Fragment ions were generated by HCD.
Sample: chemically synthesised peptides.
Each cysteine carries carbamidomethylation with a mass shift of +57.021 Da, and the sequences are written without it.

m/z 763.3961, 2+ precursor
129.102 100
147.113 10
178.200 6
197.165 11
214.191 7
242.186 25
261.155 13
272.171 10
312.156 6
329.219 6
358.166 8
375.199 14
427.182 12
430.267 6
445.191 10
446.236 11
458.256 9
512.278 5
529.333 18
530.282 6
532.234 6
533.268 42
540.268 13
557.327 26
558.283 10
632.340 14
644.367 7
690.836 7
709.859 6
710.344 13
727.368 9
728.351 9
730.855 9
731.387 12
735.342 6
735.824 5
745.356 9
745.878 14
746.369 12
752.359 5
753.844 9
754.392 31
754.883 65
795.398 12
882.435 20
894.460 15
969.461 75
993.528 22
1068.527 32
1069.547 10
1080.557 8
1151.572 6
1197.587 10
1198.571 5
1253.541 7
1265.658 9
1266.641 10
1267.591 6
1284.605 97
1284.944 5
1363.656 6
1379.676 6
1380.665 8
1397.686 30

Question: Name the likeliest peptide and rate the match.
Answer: KISEVSSYVSANNK
Match probability: 99%
Lower-ranked matches: none

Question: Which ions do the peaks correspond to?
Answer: 129.102 -> y1-H2O+ | 1284.605 -> y12+ | 969.461 -> y9+ | 754.883 -> precursor-NH3++ | 533.268 -> y5+ | 1068.527 -> y10+ | 754.392 -> precursor-H2O++ | 1397.686 -> y13+ | 557.327 -> b5+ | 242.186 -> b2+ | 993.528 -> b9+ | 882.435 -> y8+ | 529.333 -> a5+ | 894.460 -> b8+ | 632.340 -> y6+ | 375.199 -> y3+ | 261.155 -> y2+ | 795.398 -> y7+ | 731.387 -> b7+ | 446.236 -> y4+ | 1197.587 -> y11+ | 147.113 -> y1+ | 458.256 -> b4+ | 358.166 -> y3-NH3+ | 1380.665 -> y13-NH3+ | 1080.557 -> b10+ | 690.836 -> y13-NH3++ | 644.367 -> b6+ | 214.191 -> a2+ | 1379.676 -> b13+ | 430.267 -> a4+ | 329.219 -> b3+ | 1267.591 -> y12-NH3+

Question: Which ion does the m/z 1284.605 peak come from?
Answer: mz=1284.605; ion=y12+; description=the last 12 residues (SEVSSYVSANNK), charge 1+